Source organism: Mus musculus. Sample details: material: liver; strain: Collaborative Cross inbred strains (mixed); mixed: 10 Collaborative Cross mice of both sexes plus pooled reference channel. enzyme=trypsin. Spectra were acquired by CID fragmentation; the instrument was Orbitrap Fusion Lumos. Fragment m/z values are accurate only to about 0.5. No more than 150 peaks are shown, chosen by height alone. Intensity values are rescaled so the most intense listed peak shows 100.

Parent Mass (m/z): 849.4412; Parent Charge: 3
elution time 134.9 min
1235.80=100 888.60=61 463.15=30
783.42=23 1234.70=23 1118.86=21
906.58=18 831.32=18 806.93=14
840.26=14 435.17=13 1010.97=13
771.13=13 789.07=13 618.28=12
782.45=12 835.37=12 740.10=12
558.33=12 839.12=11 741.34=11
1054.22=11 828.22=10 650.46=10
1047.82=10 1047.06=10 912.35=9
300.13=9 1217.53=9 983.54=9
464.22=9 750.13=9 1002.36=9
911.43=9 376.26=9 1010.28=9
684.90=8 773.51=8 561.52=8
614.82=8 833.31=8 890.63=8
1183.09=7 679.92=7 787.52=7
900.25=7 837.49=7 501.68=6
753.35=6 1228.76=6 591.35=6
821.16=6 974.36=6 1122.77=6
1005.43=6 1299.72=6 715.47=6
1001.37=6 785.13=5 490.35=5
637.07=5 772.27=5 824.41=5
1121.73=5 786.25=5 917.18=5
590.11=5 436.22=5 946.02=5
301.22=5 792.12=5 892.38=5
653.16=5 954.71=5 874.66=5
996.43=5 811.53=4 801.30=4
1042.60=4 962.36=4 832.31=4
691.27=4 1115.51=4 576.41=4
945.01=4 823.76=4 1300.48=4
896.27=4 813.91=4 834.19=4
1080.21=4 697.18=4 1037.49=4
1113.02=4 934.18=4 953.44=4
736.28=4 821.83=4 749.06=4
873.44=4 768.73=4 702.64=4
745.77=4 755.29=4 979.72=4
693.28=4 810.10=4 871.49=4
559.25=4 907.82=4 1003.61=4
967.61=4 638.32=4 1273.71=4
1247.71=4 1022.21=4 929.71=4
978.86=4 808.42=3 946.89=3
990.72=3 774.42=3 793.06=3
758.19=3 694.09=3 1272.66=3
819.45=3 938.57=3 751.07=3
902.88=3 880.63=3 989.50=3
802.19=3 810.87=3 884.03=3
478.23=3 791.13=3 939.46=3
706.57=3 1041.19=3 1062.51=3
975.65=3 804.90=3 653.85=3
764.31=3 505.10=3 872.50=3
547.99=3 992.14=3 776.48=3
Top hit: (tmt)-ADFPDNILIASIM(ox)C(cam)SYNK(tmt) [90%]
PTMs: a TMT 6/10/11-plex tag on the N-terminus, oxidation on M13, carbamidomethylation on C14 and a TMT 6/10/11-plex tag on K18
Chemical formula: C107[13C]8H182N24[15N]2O34S2
Precursor mass error: +2.2 ppm
Intensity explained: 6%
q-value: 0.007
Organism: Mus musculus
Precursor neutral mass: 2545.302 Da
Residues the ladder does not order: A1-I7, S11-Y16
Peaks accounted for:
  376.26 y1
  490.35 y2
  1002.36 b7
  1115.51 b8
  1228.76 b9
  1299.72 b10
  650.46 b10²⁺
  983.54 y15-H2O²⁺
  684.90 b11-H2O²⁺